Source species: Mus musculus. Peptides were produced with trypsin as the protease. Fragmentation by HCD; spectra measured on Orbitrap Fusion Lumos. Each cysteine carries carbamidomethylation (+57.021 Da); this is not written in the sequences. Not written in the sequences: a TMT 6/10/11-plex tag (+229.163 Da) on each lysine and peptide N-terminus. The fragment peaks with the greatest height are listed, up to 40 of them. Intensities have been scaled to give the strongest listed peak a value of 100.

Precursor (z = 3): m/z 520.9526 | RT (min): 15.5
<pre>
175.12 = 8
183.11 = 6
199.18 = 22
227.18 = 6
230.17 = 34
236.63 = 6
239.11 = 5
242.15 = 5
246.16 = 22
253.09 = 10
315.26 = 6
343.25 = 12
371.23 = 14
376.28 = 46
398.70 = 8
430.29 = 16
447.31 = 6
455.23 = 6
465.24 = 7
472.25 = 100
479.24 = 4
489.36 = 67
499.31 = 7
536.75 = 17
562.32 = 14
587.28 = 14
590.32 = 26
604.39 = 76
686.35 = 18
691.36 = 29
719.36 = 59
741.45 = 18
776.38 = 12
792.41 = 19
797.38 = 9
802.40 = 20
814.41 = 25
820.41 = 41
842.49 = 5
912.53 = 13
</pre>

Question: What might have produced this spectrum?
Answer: LSCETHDLK
Confidence: 99%
Alternatives: -

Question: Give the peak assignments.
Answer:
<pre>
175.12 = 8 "unknown"
183.11 = 6 "unknown"
199.18 = 22 "unknown"
227.18 = 6 "unknown"
230.17 = 34 "cleaved tag"
236.63 = 6 "unknown"
239.11 = 5 "internal-TH"
242.15 = 5 "unknown"
246.16 = 22 "unknown"
253.09 = 10 "internal-HD"
315.26 = 6 "a1"
343.25 = 12 "b1"
371.23 = 14 "y4 2+"
376.28 = 46 "y1"
398.70 = 8 "unknown"
430.29 = 16 "b2"
447.31 = 6 "unknown"
455.23 = 6 "unknown"
465.24 = 7 "unknown"
472.25 = 100 "unknown"
479.24 = 4 "b6 2+"
489.36 = 67 "y2"
499.31 = 7 "unknown"
536.75 = 17 "b7 2+"
562.32 = 14 "a3"
587.28 = 14 "unknown"
590.32 = 26 "b3"
604.39 = 76 "y3"
686.35 = 18 "unknown"
691.36 = 29 "a4"
719.36 = 59 "b4"
741.45 = 18 "y4"
776.38 = 12 "unknown"
792.41 = 19 "a5"
797.38 = 9 "unknown"
802.40 = 20 "b5-H2O"
814.41 = 25 "unknown"
820.41 = 41 "b5"
842.49 = 5 "y5"
912.53 = 13 "unknown"
</pre>

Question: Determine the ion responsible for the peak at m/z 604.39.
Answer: The annotation at m/z 604.39 is y3, which stands for the last 3 residues (DLK), charge 1+.